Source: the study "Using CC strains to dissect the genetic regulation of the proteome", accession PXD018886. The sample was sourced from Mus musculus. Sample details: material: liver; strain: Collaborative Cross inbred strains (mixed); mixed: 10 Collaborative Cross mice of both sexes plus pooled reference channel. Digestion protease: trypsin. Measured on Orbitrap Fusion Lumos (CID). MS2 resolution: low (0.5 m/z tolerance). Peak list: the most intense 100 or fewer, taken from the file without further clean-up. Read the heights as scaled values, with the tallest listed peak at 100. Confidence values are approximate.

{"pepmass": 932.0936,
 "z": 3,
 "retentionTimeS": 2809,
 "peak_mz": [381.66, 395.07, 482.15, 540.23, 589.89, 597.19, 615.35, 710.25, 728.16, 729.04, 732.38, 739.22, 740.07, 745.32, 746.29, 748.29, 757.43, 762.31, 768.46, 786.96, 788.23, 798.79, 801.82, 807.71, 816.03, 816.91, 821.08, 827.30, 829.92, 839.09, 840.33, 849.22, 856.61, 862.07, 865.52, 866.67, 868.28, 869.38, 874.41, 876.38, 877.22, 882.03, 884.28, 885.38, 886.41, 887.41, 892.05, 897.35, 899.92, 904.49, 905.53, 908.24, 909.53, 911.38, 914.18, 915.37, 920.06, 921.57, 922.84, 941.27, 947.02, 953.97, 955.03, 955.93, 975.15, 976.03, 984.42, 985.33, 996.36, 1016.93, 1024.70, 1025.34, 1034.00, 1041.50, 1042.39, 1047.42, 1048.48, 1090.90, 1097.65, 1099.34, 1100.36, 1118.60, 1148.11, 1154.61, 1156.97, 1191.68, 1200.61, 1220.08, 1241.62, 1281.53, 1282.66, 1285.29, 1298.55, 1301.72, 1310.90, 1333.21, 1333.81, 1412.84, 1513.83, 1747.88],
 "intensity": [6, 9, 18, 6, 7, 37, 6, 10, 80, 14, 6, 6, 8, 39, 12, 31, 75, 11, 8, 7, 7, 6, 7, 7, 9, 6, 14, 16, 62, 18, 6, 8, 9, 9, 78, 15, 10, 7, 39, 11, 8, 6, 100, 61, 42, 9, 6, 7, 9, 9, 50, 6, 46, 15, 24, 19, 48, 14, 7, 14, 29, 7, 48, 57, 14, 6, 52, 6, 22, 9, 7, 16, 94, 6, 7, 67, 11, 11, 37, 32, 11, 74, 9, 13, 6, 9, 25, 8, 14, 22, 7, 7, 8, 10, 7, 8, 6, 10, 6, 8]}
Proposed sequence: (+229.16)-LSGQM(+15.99)FSTGSGNTYAYGVMDSGYR - 99%
PTMs: a TMT 6/10/11-plex tag on the N-terminus and oxidation on M5 | Calculated monoisotopic mass: 2793.2577 Da | Matched intensity: 68% | Taxon: Mus musculus | Measured neutral mass: 2793.259 Da | Residues whose order the peaks leave open: L1-Q4, N12-T13, G22-R24
Fragment assignments: y3 395.07, y4 482.15, y5 597.19, b4 615.35, y6-H2O 710.25, y6 728.16, y6 isotope 729.04, b5-NH3 745.32, b5-NH3 isotope 746.29, b13^2+ 757.43, b5 762.31, y14-H2O^2+ 768.46, y15^2+ 821.08, y7 827.30, b14-H2O^2+ 829.92, b14^2+ 839.09, y16^2+ 849.22, b15-H2O^2+ 865.52, b15^2+ 874.41, y8 884.28, y8 isotope 885.38, y17^2+ 899.92, b6 909.53, b16-H2O^2+ 947.02, b16^2+ 955.93, b17^2+ 984.42, b7 996.36, y19^2+ 1016.93, b18^2+ 1034.00, y9 1047.42, y9 isotope 1048.48, b8 1097.65, b19^2+ 1099.34, y10 1118.60, b20-H2O^2+ 1148.11, b9 or y21^2+ 1154.61, b20^2+ 1156.97, b21-H2O^2+ 1191.68, b21^2+ 1200.61, b22-H2O^2+ 1220.08, b10 1241.62, y11 1281.53, y11 isotope 1282.66, b11 1298.55, b23-H2O^2+ 1301.72, b13 1513.83, b15 1747.88